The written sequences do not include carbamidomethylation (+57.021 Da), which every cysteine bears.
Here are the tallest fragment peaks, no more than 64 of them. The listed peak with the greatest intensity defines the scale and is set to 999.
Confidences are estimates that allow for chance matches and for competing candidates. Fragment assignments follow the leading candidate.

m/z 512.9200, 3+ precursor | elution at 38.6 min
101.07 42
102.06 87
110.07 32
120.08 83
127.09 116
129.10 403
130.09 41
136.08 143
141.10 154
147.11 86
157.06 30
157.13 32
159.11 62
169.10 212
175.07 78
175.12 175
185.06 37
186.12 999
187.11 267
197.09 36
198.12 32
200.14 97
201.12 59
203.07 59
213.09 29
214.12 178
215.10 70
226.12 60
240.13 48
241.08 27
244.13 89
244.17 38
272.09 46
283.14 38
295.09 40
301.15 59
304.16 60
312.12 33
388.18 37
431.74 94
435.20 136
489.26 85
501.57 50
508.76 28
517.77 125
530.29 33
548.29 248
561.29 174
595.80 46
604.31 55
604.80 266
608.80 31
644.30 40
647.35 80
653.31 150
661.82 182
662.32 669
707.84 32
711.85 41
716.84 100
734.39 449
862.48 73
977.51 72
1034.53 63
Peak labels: {"175.12": "y1+", "304.16": "y2+", "435.20": "y3+", "548.29": "y4+", "647.35": "y5+", "734.39": "y6+", "862.48": "y7+", "431.74": "y7++", "977.51": "y8+", "489.26": "y8++", "1034.53": "y9+", "517.77": "y9++", "561.29": "y10++", "604.80": "y11++", "662.32": "y12++", "711.85": "y13++", "214.12": "b2+", "508.76": "y9-H2O++", "595.80": "y11-H2O++", "653.31": "y12-H2O++", "197.09": "b2-NH3+", "312.12": "b3-NH3+", "186.12": "a2+", "301.15": "a3+", "157.06": "internal SS-H2O", "159.11": "internal SV-CO", "169.10": "internal SV-H2O", "175.07": "internal SS", "185.06": "internal DS-H2O", "187.11": "internal SV", "203.07": "internal DS", "215.10": "internal VD", "244.13": "internal N[Deamidated]K", "388.18": "internal SGN[Deamidated]K", "102.06": "Imm-E"}
Shortlist:
1) NVDSSGN[Deamidated]KSVLMER, 90%
Elemental formula: C61H105N19O25S
Precursor mass error: +8.6 ppm
Intensity explained: 71%
Protein match: Scaffold attachment factor B1 (SAFB, Q15424)
Measured neutral mass: 1535.738 Da

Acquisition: The sample analysed here came from Homo sapiens. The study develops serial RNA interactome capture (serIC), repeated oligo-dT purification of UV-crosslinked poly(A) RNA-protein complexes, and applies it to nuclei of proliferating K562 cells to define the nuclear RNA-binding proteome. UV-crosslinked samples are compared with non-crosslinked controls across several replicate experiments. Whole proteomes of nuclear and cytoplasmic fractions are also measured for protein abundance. Experimental condition: strain: K562; material: nuclear fraction; extract: total protein; method: nanoLC-MS/MS Q Exactive Plus, data-dependent. Protein digestion was performed with trypsin. Peptide fragmentation: HCD.